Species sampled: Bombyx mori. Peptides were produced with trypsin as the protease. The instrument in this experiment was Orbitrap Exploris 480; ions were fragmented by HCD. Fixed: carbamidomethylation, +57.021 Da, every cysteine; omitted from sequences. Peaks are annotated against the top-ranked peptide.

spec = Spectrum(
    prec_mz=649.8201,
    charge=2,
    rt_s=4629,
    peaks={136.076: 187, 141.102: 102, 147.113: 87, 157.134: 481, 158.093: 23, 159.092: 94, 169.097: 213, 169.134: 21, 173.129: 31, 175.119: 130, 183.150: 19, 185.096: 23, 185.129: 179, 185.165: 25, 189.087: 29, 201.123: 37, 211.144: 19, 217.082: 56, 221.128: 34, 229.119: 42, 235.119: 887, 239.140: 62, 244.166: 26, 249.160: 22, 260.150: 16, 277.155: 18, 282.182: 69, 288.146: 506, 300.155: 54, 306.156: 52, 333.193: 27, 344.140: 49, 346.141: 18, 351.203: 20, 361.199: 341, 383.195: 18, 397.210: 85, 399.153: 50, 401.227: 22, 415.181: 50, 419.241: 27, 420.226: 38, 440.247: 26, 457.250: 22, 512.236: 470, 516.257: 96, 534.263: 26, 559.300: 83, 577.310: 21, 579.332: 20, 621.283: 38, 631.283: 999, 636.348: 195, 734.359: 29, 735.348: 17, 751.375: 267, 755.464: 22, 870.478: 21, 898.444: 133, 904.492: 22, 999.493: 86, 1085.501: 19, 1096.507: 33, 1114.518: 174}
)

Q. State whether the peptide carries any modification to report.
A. Yes. Modification entry: deamidation on N6.

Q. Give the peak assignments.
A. y1 at 175.119, y5 at 636.348, y6 at 751.375, y7 at 898.444, y8 at 999.493, y9 at 1114.518, b2 at 185.129, b3 at 300.155, y1-NH3 at 158.093, y9-H2O at 1096.507, b4-H2O at 383.195, a2 at 157.134, Imm-Y at 136.076

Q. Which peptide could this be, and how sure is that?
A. AIDTFN[Deamidated]GYQLR (very high)

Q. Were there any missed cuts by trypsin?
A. Missed sites: 0.

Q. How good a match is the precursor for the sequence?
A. By calculation the m/z is 649.8224, which means an error of -3.6 ppm.

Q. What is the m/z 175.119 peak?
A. m/z 175.119 is identified as y1, representing the last residue (R), charge 1+.

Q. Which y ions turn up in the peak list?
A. y1, y5, y6, y7, y8 and y9.